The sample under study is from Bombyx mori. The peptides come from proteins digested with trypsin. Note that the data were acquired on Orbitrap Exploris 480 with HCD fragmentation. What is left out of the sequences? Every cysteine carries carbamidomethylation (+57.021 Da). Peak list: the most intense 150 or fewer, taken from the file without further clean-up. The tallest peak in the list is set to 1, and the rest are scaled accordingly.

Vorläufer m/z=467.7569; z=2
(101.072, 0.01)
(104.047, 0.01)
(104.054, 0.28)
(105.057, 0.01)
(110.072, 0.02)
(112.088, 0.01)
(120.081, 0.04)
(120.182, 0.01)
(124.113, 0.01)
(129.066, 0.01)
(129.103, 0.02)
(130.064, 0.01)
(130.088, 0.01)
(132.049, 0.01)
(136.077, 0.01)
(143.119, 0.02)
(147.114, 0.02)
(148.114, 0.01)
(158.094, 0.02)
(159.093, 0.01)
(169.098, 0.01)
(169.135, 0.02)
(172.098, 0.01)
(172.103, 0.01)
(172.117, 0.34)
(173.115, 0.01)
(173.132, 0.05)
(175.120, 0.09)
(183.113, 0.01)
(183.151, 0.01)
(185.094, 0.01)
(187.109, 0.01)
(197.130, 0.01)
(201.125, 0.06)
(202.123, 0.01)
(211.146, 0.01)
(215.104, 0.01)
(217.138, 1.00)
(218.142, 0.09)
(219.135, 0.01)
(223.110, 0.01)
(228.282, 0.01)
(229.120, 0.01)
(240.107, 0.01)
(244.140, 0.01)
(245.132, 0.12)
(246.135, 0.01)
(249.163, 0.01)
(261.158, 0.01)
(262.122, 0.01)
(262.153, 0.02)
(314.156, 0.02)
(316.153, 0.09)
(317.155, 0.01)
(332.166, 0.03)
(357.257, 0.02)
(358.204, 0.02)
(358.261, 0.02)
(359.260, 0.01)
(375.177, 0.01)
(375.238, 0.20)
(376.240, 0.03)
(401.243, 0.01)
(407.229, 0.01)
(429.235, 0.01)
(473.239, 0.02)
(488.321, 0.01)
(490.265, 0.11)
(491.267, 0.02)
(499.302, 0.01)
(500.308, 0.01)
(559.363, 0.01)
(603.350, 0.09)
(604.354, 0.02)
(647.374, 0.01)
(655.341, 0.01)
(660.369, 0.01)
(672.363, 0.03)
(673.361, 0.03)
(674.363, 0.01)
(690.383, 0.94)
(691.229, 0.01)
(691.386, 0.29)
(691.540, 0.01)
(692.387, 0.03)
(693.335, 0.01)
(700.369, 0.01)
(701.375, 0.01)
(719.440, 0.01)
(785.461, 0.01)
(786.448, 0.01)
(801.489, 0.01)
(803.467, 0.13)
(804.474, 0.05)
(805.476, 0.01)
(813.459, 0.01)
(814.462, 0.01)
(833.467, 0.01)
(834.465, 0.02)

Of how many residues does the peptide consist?
8 residues.

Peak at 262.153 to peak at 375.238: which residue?
Gap: 113.085 | Match: leucine or isoleucine (L/I) | Residue mass: 113.084

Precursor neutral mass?
Subtract 1.00728 from the m/z and multiply the result by 2: 933.499 Da.

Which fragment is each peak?
* 175.120 = y1
* 262.153 = y2
* 375.238 = y3
* 490.265 = y4
* 603.350 = y5
* 690.383 = y6
* 803.467 = y7
* 245.132 = b2
* 332.166 = b3
* 673.361 = b6
* 158.094 = y1-NH3
* 244.140 = y2-H2O
* 473.239 = y4-NH3
* 785.461 = y7-H2O
* 786.448 = y7-NH3
* 314.156 = b3-H2O
* 217.138 = a2
* 183.113 = internal-IS-H2O
* 201.125 = internal-IS
* 229.120 = internal-LD
* 316.153 = internal-SLD
* 429.235 = internal-ISLD
* 104.054 = imm M
* 112.088 = imm R-NH3
* 105.057 = imm M iso1
* 218.142 = a2 iso1
* 246.135 = b2 iso1
* 317.155 = internal-SLD iso1
* 376.240 = y3 iso1
* 491.267 = y4 iso1
* 604.354 = y5 iso1
* 674.363 = b6 iso1
* 691.386 = y6 iso1
* 692.387 = y6 iso2
* 804.474 = y7 iso1
* 805.476 = y7 iso2

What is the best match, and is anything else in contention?
MISLDLSR (0.99)